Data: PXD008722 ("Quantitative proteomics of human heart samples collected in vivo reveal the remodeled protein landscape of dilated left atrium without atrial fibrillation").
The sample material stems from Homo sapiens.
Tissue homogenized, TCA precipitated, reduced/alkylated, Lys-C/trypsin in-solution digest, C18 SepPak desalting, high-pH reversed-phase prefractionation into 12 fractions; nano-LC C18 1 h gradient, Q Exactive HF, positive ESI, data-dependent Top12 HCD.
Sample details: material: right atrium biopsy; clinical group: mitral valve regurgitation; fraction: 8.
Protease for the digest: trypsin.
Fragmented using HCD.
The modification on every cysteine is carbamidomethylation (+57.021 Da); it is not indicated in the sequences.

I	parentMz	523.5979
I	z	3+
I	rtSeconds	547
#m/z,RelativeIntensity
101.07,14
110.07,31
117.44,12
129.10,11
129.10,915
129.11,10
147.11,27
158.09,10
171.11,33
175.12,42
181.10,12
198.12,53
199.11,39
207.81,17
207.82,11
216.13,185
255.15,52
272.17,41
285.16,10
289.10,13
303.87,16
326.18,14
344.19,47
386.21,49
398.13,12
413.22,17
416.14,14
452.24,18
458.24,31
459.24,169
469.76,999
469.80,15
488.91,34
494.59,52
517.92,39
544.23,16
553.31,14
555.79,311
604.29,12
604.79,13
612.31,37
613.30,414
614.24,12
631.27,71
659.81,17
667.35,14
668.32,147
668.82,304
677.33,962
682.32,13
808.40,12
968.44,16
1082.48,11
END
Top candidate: SKQDGDLRGPENPR [very strong]
PTMs: none | Molecular formula: C63H105N23O24 | Precursor mass error: +1.0 ppm | Share of listed intensity explained: 73% | Bond coverage: 10 of 13 | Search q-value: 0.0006 | Source protein: Muscular LMNA-interacting protein (MLIP, Q5VWP3) | Location: 564-577 | Measured neutral mass: 1567.772 Da
Annotation: 101.07 = immonium Q, 158.09 = y(1)-NH3, 175.12 = y(1), 198.12 = b(2)-H2O, 199.11 = b(2)-NH3, 216.13 = b(2), 255.15 = y(2)-NH3, 272.17 = y(2), 326.18 = b(3)-H2O, 344.19 = b(3), 386.21 = y(3), 413.22 = y(7)^2+, 416.14 = internal QDGD, 469.76 = y(8)^2+, 494.59 = y(13)^3+, 517.92 = precursor-NH3^3+, 555.79 = y(10)^2+, 604.29 = y(11)-H2O^2+, 604.79 = y(11)-NH3^2+, 612.31 = y(5), 613.30 = y(11)^2+, 614.24 = b(6)-NH3, 631.27 = b(6), 668.32 = y(12)-H2O^2+, 668.82 = y(12)-NH3^2+, 677.33 = y(12)^2+, 808.40 = y(7)-NH3